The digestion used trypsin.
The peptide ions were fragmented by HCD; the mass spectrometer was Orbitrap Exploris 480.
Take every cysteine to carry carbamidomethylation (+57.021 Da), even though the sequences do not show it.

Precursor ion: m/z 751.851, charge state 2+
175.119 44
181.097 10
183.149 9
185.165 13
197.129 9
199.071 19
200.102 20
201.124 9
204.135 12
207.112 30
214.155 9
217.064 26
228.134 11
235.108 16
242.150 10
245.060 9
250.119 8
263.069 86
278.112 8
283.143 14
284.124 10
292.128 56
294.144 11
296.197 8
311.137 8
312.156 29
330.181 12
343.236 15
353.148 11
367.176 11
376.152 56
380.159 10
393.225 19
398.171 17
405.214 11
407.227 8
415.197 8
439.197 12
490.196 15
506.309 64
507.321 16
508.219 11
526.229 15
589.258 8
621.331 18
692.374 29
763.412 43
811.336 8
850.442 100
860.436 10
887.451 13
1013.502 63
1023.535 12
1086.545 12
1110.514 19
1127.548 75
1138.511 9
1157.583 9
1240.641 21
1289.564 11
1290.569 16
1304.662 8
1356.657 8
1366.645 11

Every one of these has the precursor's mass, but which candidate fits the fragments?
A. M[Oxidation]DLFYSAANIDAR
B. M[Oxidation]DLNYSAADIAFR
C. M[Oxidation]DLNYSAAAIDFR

Option B: M[Oxidation]DLNYSAADIAFR. b and y ions matched: 6 for A, 14 for B and 12 for C.

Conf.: 99%
Ions assigned:
y1	175.119
b2-CH4SO	199.071
int LN	228.134
b2-H2O	245.060
int NY-CO	250.119
b2	263.069
int NY	278.112
b3-CH4SO	312.156
b3	376.152
y3	393.225
b4	490.196
y4	506.309
b5-CH4SO	589.258
y5	621.331
y6	692.374
y7	763.412
b7	811.336
y8	850.442
y9	1013.502
y10-NH3	1110.514
y10	1127.548
y11	1240.641
Apparently also in the isolation window: AQFAAQGCPVWLR/2 at m/z 752.38, with b2 200.102, y7 887.451, y9 1086.545, y10 1157.583, y11 1304.662